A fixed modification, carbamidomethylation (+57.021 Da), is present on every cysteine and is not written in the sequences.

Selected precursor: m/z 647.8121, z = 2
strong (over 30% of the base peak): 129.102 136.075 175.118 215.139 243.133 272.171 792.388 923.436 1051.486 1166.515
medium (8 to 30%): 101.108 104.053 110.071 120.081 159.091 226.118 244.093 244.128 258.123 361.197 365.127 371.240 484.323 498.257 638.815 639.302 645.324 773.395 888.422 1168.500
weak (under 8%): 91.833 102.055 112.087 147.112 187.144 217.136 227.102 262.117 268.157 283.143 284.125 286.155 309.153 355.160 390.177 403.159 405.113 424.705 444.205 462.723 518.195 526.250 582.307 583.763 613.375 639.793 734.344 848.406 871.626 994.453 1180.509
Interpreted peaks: 175.118 -> y1 | 361.197 -> y2 | 498.257 -> y3 | 645.324 -> y4 | 792.388 -> y5 | 923.436 -> y6 | 994.453 -> y7 | 1051.486 -> y8 | 526.250 -> y8^2 | 1166.515 -> y9 | 583.763 -> y9^2 | 244.128 -> b2 | 226.118 -> b2-18 | 227.102 -> b2-17 | 283.143 -> b3-18 | 284.125 -> b3-17 | 355.160 -> b4-17 | 390.177 -> b7-18^2 | 101.108 -> a1 | 638.815 -> precursor-18^2 | 639.302 -> precursor-17^2 | 244.093 -> DGA internal | 104.053 -> Imm-M | 110.071 -> Imm-H | 112.087 -> Imm-R-17 | 120.081 -> Imm-F | 159.091 -> Imm-W
Best match: KDGAMFFHWR
ID confidence: confident, 99%
Modified residues: none
Error: +1.5 ppm
Intensity explained: 53%
Source protein: DNA methyltransferase 1-associated protein 1 (DMAP1, Q9NPF5)
Protein's organism: Homo sapiens

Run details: Biological source: Homo sapiens. Sample conditions: strain: K562; treatment: none (nuclear proteome); extract: nuclear extract, FASP digest; method: label-free, SAX fractionation; fraction: SAX pH 6. Protease: trypsin. Note that fragmentation was by HCD.